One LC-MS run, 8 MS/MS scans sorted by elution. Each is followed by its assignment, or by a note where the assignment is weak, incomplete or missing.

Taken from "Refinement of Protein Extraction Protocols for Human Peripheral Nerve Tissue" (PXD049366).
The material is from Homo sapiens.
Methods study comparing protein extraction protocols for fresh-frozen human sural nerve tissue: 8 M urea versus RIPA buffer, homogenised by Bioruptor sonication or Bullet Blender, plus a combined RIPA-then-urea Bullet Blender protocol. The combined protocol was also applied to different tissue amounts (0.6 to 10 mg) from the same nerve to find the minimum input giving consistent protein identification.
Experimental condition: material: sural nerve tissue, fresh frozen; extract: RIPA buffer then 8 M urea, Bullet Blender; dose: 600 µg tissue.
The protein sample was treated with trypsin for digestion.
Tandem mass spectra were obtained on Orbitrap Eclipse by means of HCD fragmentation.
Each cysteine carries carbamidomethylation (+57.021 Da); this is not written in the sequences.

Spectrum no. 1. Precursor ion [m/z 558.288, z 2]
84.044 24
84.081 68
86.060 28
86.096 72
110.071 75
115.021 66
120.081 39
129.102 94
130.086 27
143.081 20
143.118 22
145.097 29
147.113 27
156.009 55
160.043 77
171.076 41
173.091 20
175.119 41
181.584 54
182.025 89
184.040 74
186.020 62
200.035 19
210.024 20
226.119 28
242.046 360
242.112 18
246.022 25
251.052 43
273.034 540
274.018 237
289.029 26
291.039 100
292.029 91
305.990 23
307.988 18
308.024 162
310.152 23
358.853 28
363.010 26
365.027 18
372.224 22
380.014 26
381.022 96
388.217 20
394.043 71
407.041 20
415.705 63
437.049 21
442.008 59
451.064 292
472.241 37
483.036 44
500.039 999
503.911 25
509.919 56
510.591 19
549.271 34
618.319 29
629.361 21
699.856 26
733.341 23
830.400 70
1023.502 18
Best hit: ATLPDADKER
Confidence in the match: 0.60
Other possibilities: none close
Fragment matches: 175.119 = y1 | 618.319 = y5 | 733.341 = y6 | 830.400 = y7 | 415.705 = y7^2 | 472.241 = y8^2 | 173.091 = b2 | 145.097 = a2 | 84.044 = imm(E-H2O) | 84.081 = imm(K-NH3) | 86.096 = imm(L/I)

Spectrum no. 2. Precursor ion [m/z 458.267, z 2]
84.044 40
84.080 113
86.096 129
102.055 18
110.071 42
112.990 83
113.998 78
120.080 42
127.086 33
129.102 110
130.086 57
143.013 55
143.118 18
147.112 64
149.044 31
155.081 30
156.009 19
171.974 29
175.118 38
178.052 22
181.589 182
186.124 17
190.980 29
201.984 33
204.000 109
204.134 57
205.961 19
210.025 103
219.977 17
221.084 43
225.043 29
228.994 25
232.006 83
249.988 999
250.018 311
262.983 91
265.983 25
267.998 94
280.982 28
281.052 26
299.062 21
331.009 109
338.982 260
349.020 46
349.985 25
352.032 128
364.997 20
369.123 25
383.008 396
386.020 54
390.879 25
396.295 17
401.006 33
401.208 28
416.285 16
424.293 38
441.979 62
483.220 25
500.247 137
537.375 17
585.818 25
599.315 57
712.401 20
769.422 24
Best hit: RVEDVLGK
Confidence in the match: 0.55
Other possibilities: none close
Fragment matches: 147.112 = y1 | 204.134 = y2 | 416.285 = y4 | 500.247 = b4 | 599.315 = b5 | 712.401 = b6 | 769.422 = b7 | 129.102 = y1-H2O | 130.086 = y1-NH3 | 186.124 = y2-H2O | 483.220 = b4-NH3 | 84.044 = imm(E-H2O) | 84.080 = imm(K-NH3) | 86.096 = imm(L/I) | 102.055 = imm(E)

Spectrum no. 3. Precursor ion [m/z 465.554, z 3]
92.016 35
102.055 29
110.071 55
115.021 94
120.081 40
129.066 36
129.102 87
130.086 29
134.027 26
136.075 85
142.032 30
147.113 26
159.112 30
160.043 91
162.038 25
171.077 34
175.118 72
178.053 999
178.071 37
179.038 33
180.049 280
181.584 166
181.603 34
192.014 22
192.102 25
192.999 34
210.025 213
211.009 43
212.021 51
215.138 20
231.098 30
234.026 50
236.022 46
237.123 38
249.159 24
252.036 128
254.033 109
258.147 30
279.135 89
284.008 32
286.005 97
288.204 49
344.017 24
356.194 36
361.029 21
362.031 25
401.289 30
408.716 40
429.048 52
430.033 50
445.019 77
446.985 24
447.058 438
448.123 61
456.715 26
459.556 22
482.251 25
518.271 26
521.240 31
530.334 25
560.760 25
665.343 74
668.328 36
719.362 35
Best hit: no reliable match

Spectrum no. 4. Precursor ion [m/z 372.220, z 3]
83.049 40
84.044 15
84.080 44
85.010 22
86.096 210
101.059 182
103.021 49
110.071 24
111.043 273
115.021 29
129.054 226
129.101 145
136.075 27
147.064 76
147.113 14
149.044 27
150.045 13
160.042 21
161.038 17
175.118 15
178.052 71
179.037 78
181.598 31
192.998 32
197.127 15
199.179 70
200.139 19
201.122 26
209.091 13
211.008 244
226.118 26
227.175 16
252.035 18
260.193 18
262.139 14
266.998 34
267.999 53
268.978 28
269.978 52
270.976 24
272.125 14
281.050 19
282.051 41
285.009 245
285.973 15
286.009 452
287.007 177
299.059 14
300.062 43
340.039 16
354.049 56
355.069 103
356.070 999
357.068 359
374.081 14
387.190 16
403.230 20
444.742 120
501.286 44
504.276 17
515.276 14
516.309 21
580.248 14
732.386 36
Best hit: IIGVDINKDK
Confidence in the match: 0.90
Other possibilities: none close
Fragment matches: 147.113 = y1 | 262.139 = y2 | 504.276 = y4 | 732.386 = y6 | 444.742 = y8^2 | 501.286 = y9^2 | 227.175 = b2 | 129.101 = y1-H2O | 199.179 = a2 | 84.080 = imm(K-NH3) | 86.096 = imm(L/I)

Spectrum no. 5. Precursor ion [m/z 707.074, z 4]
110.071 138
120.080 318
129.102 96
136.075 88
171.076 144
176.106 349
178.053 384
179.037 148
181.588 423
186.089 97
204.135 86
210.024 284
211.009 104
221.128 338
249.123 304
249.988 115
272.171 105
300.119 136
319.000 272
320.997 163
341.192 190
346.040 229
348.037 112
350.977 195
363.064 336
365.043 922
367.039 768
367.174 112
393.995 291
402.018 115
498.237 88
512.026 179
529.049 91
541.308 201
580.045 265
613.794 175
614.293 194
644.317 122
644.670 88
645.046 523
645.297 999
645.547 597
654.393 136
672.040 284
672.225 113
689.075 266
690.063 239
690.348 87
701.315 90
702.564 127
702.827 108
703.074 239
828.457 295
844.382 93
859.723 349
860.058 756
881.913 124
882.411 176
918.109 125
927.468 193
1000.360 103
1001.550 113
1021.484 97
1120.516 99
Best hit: FTPTETNKAEQCCEETASSISLHGK
Confidence in the match: 0.90
Other possibilities: none close
Fragment matches: 204.135 = y2 | 341.192 = y3 | 541.308 = y5 | 654.393 = y6 | 828.457 = y8 | 859.723 = y23^3 | 645.046 = y23^4 | 249.123 = b2 | 129.102 = y1-H2O | 701.315 = y13-NH3^2 | 221.128 = a2 | 702.564 = precursor-H2O^4 | 110.071 = imm(H) | 120.080 = imm(F) | 645.297 = y23^4 isotope | 645.547 = y23^4 2nd isotope | 860.058 = y23^3 isotope

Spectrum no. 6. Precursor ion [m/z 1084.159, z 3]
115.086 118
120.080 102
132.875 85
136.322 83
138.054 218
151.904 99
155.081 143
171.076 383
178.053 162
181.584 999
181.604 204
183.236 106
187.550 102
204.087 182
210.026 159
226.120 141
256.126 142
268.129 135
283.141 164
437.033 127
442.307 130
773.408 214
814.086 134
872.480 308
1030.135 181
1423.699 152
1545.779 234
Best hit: unknown

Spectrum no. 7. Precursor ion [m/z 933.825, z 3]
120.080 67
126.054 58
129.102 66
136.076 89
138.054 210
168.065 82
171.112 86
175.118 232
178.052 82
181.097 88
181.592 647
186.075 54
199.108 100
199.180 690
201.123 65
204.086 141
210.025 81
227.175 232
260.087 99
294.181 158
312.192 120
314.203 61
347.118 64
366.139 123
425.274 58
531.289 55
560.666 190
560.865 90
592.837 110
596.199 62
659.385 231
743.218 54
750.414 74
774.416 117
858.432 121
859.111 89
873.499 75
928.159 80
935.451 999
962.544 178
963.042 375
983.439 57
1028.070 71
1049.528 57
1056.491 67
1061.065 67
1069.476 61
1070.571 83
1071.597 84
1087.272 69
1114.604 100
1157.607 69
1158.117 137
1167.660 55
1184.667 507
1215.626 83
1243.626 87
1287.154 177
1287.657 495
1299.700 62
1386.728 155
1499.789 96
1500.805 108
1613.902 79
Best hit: LISGDSSSEPTLLLSDPTLVDKIQDR
Confidence in the match: 0.99
Other possibilities: none close
Fragment matches: 175.118 = y1 | 531.289 = y4 | 659.385 = y5 | 774.416 = y6 | 1184.667 = y10 | 592.837 = y10^2 | 1299.700 = y11 | 1386.728 = y12 | 1499.789 = y13 | 750.414 = y13^2 | 962.544 = y17^2 | 1070.571 = y19^2 | 1157.607 = y21^2 | 1243.626 = y23^2 | 1287.154 = y24^2 | 858.432 = y24^3 | 227.175 = b2 | 314.203 = b3 | 1500.805 = b15 | 1167.660 = y10-NH3 | 1056.491 = b11-H2O | 199.180 = a2 | 928.159 = precursor-NH3^3 | 260.087 = SGD internal | 294.181 = PTL-H2O internal | 312.192 = PTL internal | 347.118 = SGDS internal | 425.274 = PTLL internal | 963.042 = y17^2 isotope | 1158.117 = y21^2 isotope | 1287.657 = y24^2 isotope

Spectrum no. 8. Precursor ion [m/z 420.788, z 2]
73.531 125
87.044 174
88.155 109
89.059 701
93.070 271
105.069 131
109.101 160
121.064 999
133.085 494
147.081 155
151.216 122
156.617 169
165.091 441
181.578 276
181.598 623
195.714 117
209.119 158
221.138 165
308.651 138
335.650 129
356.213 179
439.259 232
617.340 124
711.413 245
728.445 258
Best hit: unidentified